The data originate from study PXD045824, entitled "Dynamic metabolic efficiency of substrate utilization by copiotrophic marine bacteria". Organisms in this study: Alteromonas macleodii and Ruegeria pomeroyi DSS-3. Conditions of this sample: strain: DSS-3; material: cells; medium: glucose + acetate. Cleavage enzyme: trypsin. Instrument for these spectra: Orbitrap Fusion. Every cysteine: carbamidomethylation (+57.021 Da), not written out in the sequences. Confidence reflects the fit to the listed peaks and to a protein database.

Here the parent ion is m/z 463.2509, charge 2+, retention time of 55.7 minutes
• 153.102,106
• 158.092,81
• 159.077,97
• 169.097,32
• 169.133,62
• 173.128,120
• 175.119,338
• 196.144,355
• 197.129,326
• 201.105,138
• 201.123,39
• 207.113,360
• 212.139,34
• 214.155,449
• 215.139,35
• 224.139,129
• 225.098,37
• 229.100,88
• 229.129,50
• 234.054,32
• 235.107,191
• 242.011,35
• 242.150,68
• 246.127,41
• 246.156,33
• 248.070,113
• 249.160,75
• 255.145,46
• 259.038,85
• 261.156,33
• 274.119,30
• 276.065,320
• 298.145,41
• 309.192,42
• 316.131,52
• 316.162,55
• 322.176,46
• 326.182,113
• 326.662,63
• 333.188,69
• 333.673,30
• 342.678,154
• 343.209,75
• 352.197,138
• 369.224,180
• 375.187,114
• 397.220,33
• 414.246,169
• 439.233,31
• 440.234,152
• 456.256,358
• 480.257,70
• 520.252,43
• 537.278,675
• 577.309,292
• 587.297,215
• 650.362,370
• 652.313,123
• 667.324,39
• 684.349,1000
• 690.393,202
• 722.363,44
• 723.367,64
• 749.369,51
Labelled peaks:
  175.119 y1
  369.224 y3
  456.256 y4
  587.297 y5
  684.349 y6
  342.678 y6^2
  242.150 b2
  158.092 y1-NH3
  255.145 y2-NH3
  352.197 y3-NH3
  439.233 y4-NH3
  667.324 y6-NH3
  333.673 y6-H2O^2
  224.139 b2-H2O
  322.176 b3-NH3
  214.155 a2
  316.131 PMS internal
Candidates:
  QLPMSPPR - firm, 99%
Calculated mass: 924.4851 Da
Precursor error: +2.3 ppm
Matched intensity: 37%
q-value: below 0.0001
Precursor neutral mass: 924.487 Da
Probably co-isolated: DCIGFSAR, charge 2, m/z 463.21; its peaks: y2 246.156, b2 276.065, y3 333.188, y4 480.257, y5 537.278, y6 650.362